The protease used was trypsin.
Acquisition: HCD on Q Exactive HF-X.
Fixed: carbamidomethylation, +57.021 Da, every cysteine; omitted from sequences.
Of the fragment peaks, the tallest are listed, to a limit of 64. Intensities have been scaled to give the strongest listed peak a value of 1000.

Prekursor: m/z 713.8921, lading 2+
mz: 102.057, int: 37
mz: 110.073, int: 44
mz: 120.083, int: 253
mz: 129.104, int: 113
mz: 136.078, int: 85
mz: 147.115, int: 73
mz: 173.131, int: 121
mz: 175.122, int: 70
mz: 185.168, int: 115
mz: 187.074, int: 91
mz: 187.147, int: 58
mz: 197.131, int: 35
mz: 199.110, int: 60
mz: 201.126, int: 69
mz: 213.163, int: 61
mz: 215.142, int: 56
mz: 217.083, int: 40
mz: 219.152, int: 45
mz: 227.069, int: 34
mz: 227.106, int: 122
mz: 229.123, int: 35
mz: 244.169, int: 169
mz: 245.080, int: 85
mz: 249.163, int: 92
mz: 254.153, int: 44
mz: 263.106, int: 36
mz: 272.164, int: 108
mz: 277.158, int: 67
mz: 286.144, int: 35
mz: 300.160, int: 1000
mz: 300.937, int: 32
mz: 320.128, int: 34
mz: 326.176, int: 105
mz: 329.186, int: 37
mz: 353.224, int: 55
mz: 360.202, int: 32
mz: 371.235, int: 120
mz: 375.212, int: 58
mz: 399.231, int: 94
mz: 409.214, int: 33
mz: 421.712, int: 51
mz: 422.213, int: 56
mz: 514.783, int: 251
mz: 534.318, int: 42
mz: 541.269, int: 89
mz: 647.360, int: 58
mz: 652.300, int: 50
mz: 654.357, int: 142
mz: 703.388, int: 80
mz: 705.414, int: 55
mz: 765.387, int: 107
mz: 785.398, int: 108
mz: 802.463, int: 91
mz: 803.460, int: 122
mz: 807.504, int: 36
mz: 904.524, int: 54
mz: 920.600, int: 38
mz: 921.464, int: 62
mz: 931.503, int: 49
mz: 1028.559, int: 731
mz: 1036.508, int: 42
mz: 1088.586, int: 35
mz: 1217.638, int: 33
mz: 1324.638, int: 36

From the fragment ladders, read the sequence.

The 2+ precursor ion, m/z 713.8921, has neutral mass 1425.770 Da.

Reading the y ions from the C-terminus, with water plus a proton (19.018) as the start:
y1 147.115: +128.097 = K
y2 244.169: +97.054 = P
y3 375.212: +131.043 = M
y 703.388: +328.176 = a gap of unknown composition
y 802.463: +99.075 = V
y 931.503: +129.040 = E
y 1028.559: +97.056 = P
Last y ion to whole peptide (MH+): 398.22 = a gap of unknown composition

Take a proton (1.007) as the start and read the b series from the N-terminus:
b 187.074: +186.067 = perhaps W, or A + D, or E + G (order unknown)
b 300.160: +113.086 = L/I
b 399.231: +99.071 = V

Reading, N- to C-terminus: {186.067}LVPEV{328.176}MPK (unresolved stretches are given as masses). I and L are not distinguished.

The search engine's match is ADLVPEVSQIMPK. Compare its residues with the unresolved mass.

Gap 186.067 -> AD (186.064)
Gap 328.176 -> SQI (328.175)
Peptide mass: 1425.754 Da (calculated).

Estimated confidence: 0.99
Peak annotations: y1 at 147.115 | y2 at 244.169 | y3 at 375.212 | y6 at 703.388 | y7 at 802.463 | y8 at 931.503 | y9 at 1028.559 | y9²⁺ at 514.783 | b2 at 187.074 | b3 at 300.160 | b4 at 399.231 | y1-H2O at 129.104 | a3 at 272.164 | a4 at 371.235 | internal LV-CO at 185.168 | internal VP at 197.131 | internal PE-CO at 199.110 | internal DL-CO at 201.126 | internal LV at 213.163 | internal PE at 227.106 | internal DL at 229.123 | internal VPE at 326.176 | internal SQI at 329.186 | internal PEVSQ at 541.269 | internal PEVSQI at 654.357 | immonium E at 102.057
Likely interfering peptide: EDFDGVLNEFDK [z=2] - b2 at 245.080 | y3 at 409.214 | y5 at 652.300 | y6 at 765.387 | y9 at 1036.508